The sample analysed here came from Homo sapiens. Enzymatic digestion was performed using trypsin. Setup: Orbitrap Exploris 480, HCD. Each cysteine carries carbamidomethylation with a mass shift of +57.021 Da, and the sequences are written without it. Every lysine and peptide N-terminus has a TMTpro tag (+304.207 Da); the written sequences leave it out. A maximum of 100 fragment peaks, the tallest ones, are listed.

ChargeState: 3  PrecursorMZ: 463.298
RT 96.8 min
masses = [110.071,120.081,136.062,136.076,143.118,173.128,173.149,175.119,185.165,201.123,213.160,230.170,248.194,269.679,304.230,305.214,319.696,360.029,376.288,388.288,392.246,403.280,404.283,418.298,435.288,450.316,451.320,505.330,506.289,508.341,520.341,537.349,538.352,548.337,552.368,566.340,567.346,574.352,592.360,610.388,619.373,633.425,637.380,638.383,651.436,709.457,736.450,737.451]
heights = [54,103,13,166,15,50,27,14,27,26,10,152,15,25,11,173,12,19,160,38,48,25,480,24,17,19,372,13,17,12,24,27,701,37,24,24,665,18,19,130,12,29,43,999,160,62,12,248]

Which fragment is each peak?
- imm Y, 136.076
- int LS-CO, 173.128
- int VL-CO, 185.165
- int LS, 201.123
- int VL, 213.160
- y2^2, 269.679
- tag ion, 305.214
- a1, 376.288
- b1, 404.283
- y1, 451.320
- y2-H2O, 520.341
- y2, 538.352
- b2, 567.346
- a3, 610.388
- y3-H2O, 633.425
- b3, 638.383
- y3, 651.436
- a4, 709.457
- b4, 737.451

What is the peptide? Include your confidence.
VYAVLSK [high, 98%]

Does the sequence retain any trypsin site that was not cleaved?
No missed sites.

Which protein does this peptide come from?
Elongation factor-like GTPase 1 (EFL1, Q7Z2Z2), residues 999 to 1005.